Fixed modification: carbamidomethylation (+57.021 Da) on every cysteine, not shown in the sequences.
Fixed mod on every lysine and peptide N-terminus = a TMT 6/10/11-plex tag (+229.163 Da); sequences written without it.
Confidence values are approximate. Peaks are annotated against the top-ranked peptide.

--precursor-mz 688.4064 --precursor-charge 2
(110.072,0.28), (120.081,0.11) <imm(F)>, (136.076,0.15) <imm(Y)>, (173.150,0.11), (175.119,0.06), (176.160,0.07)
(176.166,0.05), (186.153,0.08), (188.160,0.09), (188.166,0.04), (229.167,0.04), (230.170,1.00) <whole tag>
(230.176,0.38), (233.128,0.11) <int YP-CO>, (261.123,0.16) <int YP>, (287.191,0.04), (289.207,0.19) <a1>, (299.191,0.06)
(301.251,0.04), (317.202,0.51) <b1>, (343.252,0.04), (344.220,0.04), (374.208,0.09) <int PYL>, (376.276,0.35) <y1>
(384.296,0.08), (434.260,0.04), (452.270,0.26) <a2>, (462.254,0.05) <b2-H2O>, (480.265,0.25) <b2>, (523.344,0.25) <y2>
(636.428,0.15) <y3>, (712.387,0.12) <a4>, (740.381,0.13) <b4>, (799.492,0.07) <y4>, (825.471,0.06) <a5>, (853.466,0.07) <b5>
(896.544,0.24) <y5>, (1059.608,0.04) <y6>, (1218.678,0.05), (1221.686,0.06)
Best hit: SYPYLFK (almost certain)
Formula: C63[13C]8H104N10[15N]2O15
Precursor mass error: +2.1 ppm
Explained intensity: 72%
Precursor neutral mass: 1374.798 Da

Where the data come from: Sample organism: Homo sapiens. The sample: run type: fraction series; material: cells; fraction: 7. Proteolysis: trypsin. The fragmentation method was HCD, and the measurements were made on Q Exactive HF.